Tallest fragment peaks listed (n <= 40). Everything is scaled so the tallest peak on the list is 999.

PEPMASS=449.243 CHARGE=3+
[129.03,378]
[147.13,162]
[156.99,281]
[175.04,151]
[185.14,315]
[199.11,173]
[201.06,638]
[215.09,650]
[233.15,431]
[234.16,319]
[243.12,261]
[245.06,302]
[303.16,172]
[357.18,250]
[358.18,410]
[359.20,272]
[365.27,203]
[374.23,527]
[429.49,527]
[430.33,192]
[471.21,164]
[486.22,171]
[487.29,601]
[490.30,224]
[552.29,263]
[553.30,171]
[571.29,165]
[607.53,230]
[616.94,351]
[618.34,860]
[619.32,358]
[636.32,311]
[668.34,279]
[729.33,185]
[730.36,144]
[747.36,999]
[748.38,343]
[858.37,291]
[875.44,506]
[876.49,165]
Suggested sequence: LEDLQEMLARK
Certainty: 0.99
Modified residues: none
Elemental formula: C57H100N16O19S
Calculated monoisotopic mass: 1344.7071 Da
Source protein: Kalirin (Kalrn, A2CG49)
Measured neutral mass: 1344.707 Da
Annotated peaks:
[129.03,378] <y1-H2O>
[147.13,162] <y1>
[156.99,281] <unassigned>
[175.04,151] <unassigned>
[185.14,315] <unassigned>
[199.11,173] <unassigned>
[201.06,638] <unassigned>
[215.09,650] <a2>
[233.15,431] <unassigned>
[234.16,319] <unassigned>
[243.12,261] <b2>
[245.06,302] <unassigned>
[303.16,172] <y2>
[357.18,250] <y3-NH3>
[358.18,410] <b3>
[359.20,272] <unassigned>
[365.27,203] <unassigned>
[374.23,527] <y3>
[429.49,527] <unassigned>
[430.33,192] <unassigned>
[471.21,164] <b4>
[486.22,171] <unassigned>
[487.29,601] <y4>
[490.30,224] <unassigned>
[552.29,263] <y9^2>
[553.30,171] <unassigned>
[571.29,165] <unassigned>
[607.53,230] <unassigned>
[616.94,351] <y10^2>
[618.34,860] <y5>
[619.32,358] <y5+i>
[636.32,311] <unassigned>
[668.34,279] <unassigned>
[729.33,185] <y6-H2O>
[730.36,144] <unassigned>
[747.36,999] <y6>
[748.38,343] <y6+i>
[858.37,291] <y7-NH3>
[875.44,506] <y7>
[876.49,165] <y7+i>

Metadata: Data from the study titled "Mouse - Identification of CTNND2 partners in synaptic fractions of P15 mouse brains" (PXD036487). organism=Mus musculus. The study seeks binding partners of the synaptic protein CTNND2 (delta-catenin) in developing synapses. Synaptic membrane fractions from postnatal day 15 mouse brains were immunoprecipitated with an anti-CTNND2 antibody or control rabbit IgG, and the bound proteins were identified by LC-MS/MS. The sample: strain: Swiss; material: brain synaptic membrane fraction; time: postnatal day 15. The protease here was trypsin. The instrument was Orbitrap Fusion, and the fragmentation method was HCD. The fragment scans are low resolution (about ±0.5 m/z).